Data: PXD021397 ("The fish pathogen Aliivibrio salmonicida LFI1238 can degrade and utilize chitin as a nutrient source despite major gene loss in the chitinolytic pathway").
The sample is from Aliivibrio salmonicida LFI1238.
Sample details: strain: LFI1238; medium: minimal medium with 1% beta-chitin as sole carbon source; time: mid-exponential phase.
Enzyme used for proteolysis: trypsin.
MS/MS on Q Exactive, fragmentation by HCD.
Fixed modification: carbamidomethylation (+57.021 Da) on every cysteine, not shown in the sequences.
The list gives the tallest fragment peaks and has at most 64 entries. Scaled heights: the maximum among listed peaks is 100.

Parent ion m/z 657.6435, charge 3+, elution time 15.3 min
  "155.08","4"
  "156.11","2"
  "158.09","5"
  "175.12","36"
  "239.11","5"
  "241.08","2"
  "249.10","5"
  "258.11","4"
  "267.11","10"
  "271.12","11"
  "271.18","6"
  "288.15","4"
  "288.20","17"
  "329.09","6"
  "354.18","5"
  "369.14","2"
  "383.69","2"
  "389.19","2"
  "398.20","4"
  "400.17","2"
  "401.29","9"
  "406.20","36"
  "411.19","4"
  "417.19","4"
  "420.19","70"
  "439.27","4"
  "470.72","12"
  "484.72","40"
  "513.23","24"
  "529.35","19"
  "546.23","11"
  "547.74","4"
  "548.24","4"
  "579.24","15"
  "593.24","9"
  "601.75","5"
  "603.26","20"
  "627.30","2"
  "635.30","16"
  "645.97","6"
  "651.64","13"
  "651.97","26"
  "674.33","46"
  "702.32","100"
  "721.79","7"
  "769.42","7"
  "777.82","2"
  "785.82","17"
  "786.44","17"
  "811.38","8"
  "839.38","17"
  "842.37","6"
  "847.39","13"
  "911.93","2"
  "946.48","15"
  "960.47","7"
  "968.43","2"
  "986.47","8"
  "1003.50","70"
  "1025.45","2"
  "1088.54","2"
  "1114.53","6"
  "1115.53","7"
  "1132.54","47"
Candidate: MREEGVHEGCQEQILR
Posterior probability: 0.99
PTMs: only the fixed ones
Molecular formula: C79H131N27O28S2
Calculated mass: 1969.9098 Da
Mass error: -0.6 ppm
Cleavages seen: 13 of 15
Protein: Enoyl-[acyl-carrier-protein] reductase [NADH] (fabV, B6EHQ2)
Stretches of unproven order: M1-R2, Q11-E12
Annotated peaks: 158.09 y1-NH3, 175.12 y1, 239.11 internal-HE-CO, 249.10 internal-HE-H2O, 258.11 internal-QE, 267.11 internal-HE, 271.12 b2-NH3, 271.18 y2-NH3, 288.15 b2, 288.20 y2, 389.19 a3, 400.17 b3-NH3, 401.29 y3, 411.19 b7-H2O^2, 417.19 b3, 420.19 b7^2, 484.72 b8^2, 513.23 b9^2, 529.35 y4, 546.23 b4, 593.24 b10^2, 603.26 b5, 635.30 y10^2, 651.64 parent-H2O^3, 651.97 parent-NH3^3, 674.33 a6, 702.32 b6, 721.79 b12^2, 769.42 y6-NH3, 785.82 b13^2, 786.44 y6, 811.38 a7, 839.38 b7, 911.93 y15-NH3^2, 946.48 y7, 968.43 b8, 986.47 y8-NH3, 1003.50 y8, 1025.45 b9, 1114.53 y9-H2O, 1115.53 y9-H2O M+1, 1132.54 y9